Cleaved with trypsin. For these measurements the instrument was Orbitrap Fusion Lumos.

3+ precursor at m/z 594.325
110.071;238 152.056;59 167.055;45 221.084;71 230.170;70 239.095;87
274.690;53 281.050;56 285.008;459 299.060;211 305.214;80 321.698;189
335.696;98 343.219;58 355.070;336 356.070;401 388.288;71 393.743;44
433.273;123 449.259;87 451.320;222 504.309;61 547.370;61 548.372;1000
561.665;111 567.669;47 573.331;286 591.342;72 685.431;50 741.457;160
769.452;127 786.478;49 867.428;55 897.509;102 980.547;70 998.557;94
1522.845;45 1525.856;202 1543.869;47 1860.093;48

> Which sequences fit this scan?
{"(tmtpro)-QAS(ph)PVQTHPK(tmtpro)": "high, 99%"}

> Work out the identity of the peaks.
110.07,imm. H
274.69,y2^2+
305.21,intact tag
343.22,y3^2+
393.74,y4^2+
433.27,b1
449.26,y5-NH3^2+
451.32,y1
504.31,b2
548.37,y2
561.67,p-H3PO4^3+
573.33,b3-H3PO4
685.43,y3
769.45,b5-H3PO4
786.48,y4
867.43,b5
897.51,b6-H3PO4
998.56,b7-H3PO4

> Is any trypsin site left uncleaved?
There are none.

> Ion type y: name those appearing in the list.
y1, y2, y3 and y4.

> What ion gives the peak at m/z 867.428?
Peak at m/z 867.428, assigned b5: the first 5 residues (QASPV), charge 1+.